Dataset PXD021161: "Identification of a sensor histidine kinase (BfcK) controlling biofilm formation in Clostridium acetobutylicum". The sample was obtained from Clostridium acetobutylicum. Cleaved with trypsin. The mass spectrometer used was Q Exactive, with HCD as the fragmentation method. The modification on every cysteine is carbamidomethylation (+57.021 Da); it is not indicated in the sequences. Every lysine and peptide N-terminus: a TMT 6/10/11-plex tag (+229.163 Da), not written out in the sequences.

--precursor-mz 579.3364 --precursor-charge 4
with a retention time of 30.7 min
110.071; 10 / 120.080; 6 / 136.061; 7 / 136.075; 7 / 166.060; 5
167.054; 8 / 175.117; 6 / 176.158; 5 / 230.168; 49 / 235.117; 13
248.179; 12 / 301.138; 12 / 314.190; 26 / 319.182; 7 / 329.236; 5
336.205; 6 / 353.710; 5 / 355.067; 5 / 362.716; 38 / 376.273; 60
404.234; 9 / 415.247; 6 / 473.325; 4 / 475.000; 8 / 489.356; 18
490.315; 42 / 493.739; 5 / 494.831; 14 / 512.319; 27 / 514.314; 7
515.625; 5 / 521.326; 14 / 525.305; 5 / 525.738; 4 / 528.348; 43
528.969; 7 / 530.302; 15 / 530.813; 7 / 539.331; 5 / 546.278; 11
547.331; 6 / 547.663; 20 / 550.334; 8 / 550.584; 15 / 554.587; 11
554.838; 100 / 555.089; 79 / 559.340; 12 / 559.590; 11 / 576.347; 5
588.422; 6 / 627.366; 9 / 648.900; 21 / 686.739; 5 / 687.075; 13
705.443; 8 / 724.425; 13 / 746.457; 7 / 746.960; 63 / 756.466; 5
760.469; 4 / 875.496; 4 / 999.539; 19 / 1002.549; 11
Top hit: GQVLAKPGSIT[Phospho]PHNK
Probability: 0.99
Mods: phosphorylation on T11 | Error: -0.6 ppm | Intensity explained: 59% | Protein: Elongation factor Tu (tuf, Q97EH5) | Taxon: Clostridium acetobutylicum | Stretches of unproven order: G1-Q2, L4-K6, P7-S9
Matched peaks: 554.838 (parent-H3PO4 4+) | 555.089 (parent-H3PO4 4+ isotope) | 746.960 (b11-H3PO4 2+) | 376.273 (y1) | 230.168 (intact tag) | 528.348 (b6 2+) | 490.315 (y2) | 362.716 (y4 2+) | 314.190 (y3 2+) | 648.900 (b9 2+) | 235.117 (int PH) | 724.425 (y4) | 110.071 (Imm-H) | 627.366 (y3) | 404.234 (y5-H3PO4 2+) | 705.443 (b10 2+) | 514.314 (b3) | 415.247 (b2)